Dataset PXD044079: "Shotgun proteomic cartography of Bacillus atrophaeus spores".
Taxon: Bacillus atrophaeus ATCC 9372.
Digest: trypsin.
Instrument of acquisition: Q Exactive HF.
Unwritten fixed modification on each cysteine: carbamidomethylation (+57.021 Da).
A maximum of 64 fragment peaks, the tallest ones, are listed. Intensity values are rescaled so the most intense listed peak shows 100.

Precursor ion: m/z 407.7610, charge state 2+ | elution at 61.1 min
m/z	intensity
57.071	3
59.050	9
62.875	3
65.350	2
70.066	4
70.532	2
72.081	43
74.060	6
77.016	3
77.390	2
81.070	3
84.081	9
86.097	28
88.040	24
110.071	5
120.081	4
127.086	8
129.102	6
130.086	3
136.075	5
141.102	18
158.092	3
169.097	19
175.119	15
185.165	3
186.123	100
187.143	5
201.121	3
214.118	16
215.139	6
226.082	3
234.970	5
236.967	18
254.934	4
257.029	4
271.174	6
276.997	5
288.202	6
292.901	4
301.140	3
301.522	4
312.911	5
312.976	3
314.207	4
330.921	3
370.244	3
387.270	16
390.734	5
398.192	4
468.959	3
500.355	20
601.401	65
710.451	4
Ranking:
- NVTLVIR 99%
Modifications: none | Theoretical neutral mass: 813.5072 Da | Cleavages seen: 5 of 6 | Taxon: Bacillus atrophaeus | Measured neutral mass: 813.507 Da
Fragment annotation: 186.12 a_2, 601.40 y_5, 72.08 imm V, 86.10 imm L/I, 500.36 y_4, 214.12 b_2, 387.27 y_3, 175.12 y_1, 74.06 imm T, 271.17 y_2-17, 288.20 y_2, 215.14 int(TL), 187.14 int(TL-28), 314.21 int(VTL), 158.09 y_1-17, 370.24 y_3-17